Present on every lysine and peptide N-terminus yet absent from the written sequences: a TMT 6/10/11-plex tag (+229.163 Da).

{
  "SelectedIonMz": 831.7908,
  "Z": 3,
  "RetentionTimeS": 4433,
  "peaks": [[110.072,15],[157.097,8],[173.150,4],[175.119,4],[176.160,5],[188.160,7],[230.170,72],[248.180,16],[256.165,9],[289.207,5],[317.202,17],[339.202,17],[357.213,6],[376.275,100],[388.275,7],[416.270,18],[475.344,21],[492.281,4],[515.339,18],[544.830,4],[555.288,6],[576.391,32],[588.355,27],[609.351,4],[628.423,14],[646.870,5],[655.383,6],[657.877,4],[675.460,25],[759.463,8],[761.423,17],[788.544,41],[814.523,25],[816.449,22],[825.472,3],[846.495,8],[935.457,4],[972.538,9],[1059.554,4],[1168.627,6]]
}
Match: SVVLMSHLGRPDGVPMPDK 60% / SVVLMSHLGRPDVGPMPDK 35%
Labelled peaks, assuming the first: imm. H (110.072), int GV (157.097), whole tag (230.170), a(1) (289.207), b(1) (317.202), y(1) (376.275), a(2) (388.275), b(2) (416.270), b(7) 2+ (492.281), b(3) (515.339), y(3) (588.355), b(4) (628.423), b(10)-NH3 2+ (646.870), b(10) 2+ (655.383), b(5) (759.463), b(12) 2+ (761.423), y(5) (816.449), b(6) (846.495), y(7) (972.538), b(18) 2+ (1059.554)

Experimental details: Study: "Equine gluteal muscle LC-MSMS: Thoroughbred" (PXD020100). Material from Equus caballus was analysed. The sample: strain: Thoroughbred; material: gluteus medius muscle; mixed groups: 5 RER-susceptible and 5 control horses in one TMT11 multiplex. The enzyme used for digestion was trypsin. Spectra were acquired on Q Exactive HF.